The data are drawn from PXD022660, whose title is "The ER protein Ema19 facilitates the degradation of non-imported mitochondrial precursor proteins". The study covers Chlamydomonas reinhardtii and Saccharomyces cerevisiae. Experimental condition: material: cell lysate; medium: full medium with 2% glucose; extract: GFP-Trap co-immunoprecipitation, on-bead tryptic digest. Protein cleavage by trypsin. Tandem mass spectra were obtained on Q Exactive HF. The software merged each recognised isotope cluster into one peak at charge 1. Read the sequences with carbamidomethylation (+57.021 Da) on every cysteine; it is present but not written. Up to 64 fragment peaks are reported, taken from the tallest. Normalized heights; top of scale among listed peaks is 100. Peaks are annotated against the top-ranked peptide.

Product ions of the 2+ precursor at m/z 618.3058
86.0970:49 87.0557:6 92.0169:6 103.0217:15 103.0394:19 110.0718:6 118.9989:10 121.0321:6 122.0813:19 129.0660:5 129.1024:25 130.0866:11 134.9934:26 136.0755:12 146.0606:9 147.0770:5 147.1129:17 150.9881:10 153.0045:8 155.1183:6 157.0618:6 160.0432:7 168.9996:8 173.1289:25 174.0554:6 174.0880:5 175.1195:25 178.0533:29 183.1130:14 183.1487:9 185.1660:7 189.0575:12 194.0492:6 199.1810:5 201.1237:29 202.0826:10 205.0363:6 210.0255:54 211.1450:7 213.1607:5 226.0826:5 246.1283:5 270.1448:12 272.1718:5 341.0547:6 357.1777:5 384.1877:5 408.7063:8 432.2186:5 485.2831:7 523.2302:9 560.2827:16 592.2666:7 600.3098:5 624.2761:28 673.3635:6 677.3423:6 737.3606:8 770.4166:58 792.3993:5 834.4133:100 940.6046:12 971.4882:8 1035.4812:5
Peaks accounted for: 834.4133 (y7); 770.4166 (y7-CH4SO); 86.0970 (immonium L/I); 201.1237 (b2); 624.2761 (y5); 175.1195 (y1); 173.1289 (a2); 560.2827 (y5-CH4SO); 183.1130 (b2-H2O); 270.1448 (b3-H2O); 523.2302 (y4); 737.3606 (y6); 971.4882 (y9-CH4SO); 408.7063 (y7-H2O²⁺); 87.0557 (immonium N); 673.3635 (y6-CH4SO); 384.1877 (b4-H2O); 1035.4812 (y9)
Candidates, best first:
1. LSSNPLTNSM(+15.99)R	99%
Backbone bonds with an ion: 6 of 10 | Organism: Saccharomyces cerevisiae | Neutral mass: 1234.597 Da | Stretches of unproven order: L1-S2, S3-N4, N8-M10